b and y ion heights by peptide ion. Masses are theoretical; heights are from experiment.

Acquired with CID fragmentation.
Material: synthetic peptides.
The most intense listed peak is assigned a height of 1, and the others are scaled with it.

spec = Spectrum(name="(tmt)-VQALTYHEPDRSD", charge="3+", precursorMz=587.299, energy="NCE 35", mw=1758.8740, peaks=[(221.077, 0.030, "y2"), (295.132, 0.010, "y5 2+"), (329.239, 0.030, "b1"), (359.654, 0.040, "y6 2+"), (377.178, 0.350, "y3"), (428.183, 0.440, "y7 2+"), (457.297, 0.110, "b2"), (492.205, 0.100, "y4"), (509.715, 0.180, "y8 2+"), (521.798, 1.000, "b7 2+"), (528.334, 0.310, "b3"), (560.239, 0.250, "y9 2+"), (589.258, 0.020, "y5"), (616.781, 0.040, "y10 2+"), (634.845, 0.020, "b9 2+"), (641.418, 0.220, "b4"), (652.299, 0.020, "y11 2+"), (692.359, 0.250, "b10 2+"), (716.329, 0.040, "y12 2+"), (718.300, 0.580, "y6"), (742.466, 0.430, "b5"), (770.409, 0.020, "b11 2+"), (813.925, 0.030, "b12 2+"), (855.359, 0.270, "y7"), (905.529, 0.480, "b6"), (1018.422, 0.100, "y8"), (1042.588, 0.010, "b7"), (1119.470, 0.020, "y9")])

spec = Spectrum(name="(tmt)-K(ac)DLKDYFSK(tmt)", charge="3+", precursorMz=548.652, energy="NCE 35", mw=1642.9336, peaks=[(188.642, 0.010, "y1 2+"), (305.692, 0.020, "y3 2+"), (376.276, 0.500, "y1"), (378.744, 0.210, "b4 2+"), (387.223, 0.020, "y4 2+"), (400.276, 0.030, "b1"), (436.258, 0.430, "b5 2+"), (444.737, 0.020, "y5 2+"), (463.308, 0.950, "y2"), (508.784, 0.310, "y6 2+"), (515.303, 0.070, "b2"), (517.790, 0.860, "b6 2+"), (565.326, 0.030, "y7 2+"), (591.324, 0.550, "b7 2+"), (610.376, 1.000, "y3"), (622.840, 0.010, "y8 2+"), (628.387, 0.030, "b3"), (634.840, 0.290, "b8 2+"), (756.482, 0.030, "b4"), (773.440, 0.190, "y4"), (871.509, 0.060, "b5"), (888.466, 0.100, "y5"), (1016.561, 0.010, "y6"), (1034.572, 0.020, "b6")])

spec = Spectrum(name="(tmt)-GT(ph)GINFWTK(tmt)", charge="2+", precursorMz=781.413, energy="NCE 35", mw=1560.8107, peaks=[(287.192, 0.040, "b1"), (376.276, 0.210, "y1"), (468.206, 0.220, "b2"), (477.323, 0.140, "y2"), (525.227, 0.030, "b3"), (638.311, 0.130, "b4"), (663.403, 0.130, "y3"), (752.354, 0.090, "b5"), (810.471, 0.110, "y4"), (899.423, 0.050, "b6"), (924.514, 0.240, "y5"), (1037.598, 0.040, "y6"), (1085.502, 0.060, "b7"), (1094.620, 1.000, "y7"), (1186.550, 0.060, "b8")])

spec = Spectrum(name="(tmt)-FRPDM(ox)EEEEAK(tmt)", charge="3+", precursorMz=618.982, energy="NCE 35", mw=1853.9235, peaks=[(373.213, 1.000, "b4 2+"), (376.276, 0.200, "y1"), (447.313, 0.300, "y2"), (511.252, 0.200, "b6 2+"), (576.355, 0.300, "y3"), (640.295, 0.200, "b8 2+"), (705.398, 0.300, "y4"), (834.441, 0.100, "y5"), (1110.519, 0.200, "y7")])